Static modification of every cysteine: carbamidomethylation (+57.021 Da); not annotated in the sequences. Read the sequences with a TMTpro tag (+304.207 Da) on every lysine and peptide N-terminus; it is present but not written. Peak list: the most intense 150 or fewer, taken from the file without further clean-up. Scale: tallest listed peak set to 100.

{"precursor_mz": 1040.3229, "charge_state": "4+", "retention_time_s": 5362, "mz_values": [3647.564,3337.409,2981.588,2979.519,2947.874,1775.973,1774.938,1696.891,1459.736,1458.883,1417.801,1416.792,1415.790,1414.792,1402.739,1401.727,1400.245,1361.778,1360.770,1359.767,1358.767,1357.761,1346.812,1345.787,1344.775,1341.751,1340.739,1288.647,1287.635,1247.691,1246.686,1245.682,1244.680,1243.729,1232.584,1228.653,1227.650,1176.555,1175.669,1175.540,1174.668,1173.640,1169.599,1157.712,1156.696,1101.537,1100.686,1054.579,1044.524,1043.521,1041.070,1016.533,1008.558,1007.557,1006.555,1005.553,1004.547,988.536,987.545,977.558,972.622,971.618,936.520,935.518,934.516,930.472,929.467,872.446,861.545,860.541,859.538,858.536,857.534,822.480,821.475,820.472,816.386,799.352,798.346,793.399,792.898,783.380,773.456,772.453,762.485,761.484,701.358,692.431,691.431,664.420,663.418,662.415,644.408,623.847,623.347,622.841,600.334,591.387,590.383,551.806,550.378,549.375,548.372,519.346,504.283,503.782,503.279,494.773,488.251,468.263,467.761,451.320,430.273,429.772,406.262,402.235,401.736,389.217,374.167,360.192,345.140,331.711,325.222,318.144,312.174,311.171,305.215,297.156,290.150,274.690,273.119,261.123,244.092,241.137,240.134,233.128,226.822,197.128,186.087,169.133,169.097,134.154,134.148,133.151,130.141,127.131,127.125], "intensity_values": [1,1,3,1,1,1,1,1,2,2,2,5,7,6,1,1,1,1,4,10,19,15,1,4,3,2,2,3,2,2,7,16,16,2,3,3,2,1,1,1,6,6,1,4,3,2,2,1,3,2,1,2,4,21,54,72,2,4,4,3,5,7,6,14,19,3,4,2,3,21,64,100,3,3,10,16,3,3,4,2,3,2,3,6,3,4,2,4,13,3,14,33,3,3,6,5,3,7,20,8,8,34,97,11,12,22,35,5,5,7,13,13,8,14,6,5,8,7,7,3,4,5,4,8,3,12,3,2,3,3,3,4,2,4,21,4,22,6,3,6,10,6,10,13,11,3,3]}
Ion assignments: y1 +K (451.320), y2 +P (548.372), y2^2 (274.690), y3 +N (662.415), y3^2 (331.711), y4 +V (761.484), y5 +P (858.536), y5^2 (429.772), y6 +I (971.618), y8 +GQ (1156.696), y9 +S (1243.729), y10 +T (1344.775), b1 +T (406.262), b2 +I (519.346), b3 +A (590.383), b4 +T (691.431), b5 +E (820.472), b6 +N (934.516), b7 +A (1005.553), b9 +PA (1173.640), b10 +A (1244.680), b11 +I (1357.761), b12 +G (1414.792), y3-H2O (644.408), b7-H2O (987.545), b10-NH3 (1227.650), b11-NH3 (1340.739), a7 (977.558), int AP (169.097), int PV-CO (169.133), int NA (186.087), int PV (197.128), int PY-CO (233.128), int APA (240.134), int EN (244.092), int PY (261.123), int SGQ (273.119), int PVN (311.171), int GPY (318.144), int TEN (345.140), int PYV (360.192), int TSGQ (374.167), int PYVQ (488.251), cleaved tag (305.215), tag reporter (127.125), tag reporter (127.131), tag reporter (130.141), tag reporter (133.151), tag reporter (134.148), tag reporter (134.154), int APA M+1 (241.137), int PVN M+1 (312.174), y5^2 M+1 (430.273), y2 M+1 (549.375), y2 M+2 (550.378), b3 M+1 (591.387), y3 M+1 (663.418), y3 M+2 (664.420), b4 M+1 (692.431), y4 M+1 (762.485), b5 M+1 (821.475), b5 M+2 (822.480), y5 M+1 (859.538), y5 M+2 (860.541), y5 M+3 (861.545), b6 M+1 (935.518), b6 M+2 (936.520), y6 M+1 (972.622), b7 M+1 (1006.555), b7 M+2 (1007.557), b7 M+3 (1008.558), b10 M+1 (1245.682), b10 M+2 (1246.686), b10 M+3 (1247.691), b11-NH3 M+1 (1341.751), y10 M+1 (1345.787), b11 M+1 (1358.767), b11 M+2 (1359.767), b11 M+3 (1360.770), b12 M+1 (1415.790), b12 M+2 (1416.792), b12 M+3 (1417.801)
Sequence: TIATENAPAAIGPYVQGVDLGNMIITSGQIPVNPK
Probability correct: 0.99
Other possibilities: n/a
Chemical formula: C173[13C]14H307N43[15N]4O56S | Precursor mass error: -1.6 ppm | Explained intensity: 79% | Bond coverage: 20 of 34 | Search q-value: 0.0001

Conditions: Proteolysis was carried out with trypsin. The peptides were measured on Orbitrap Fusion Lumos.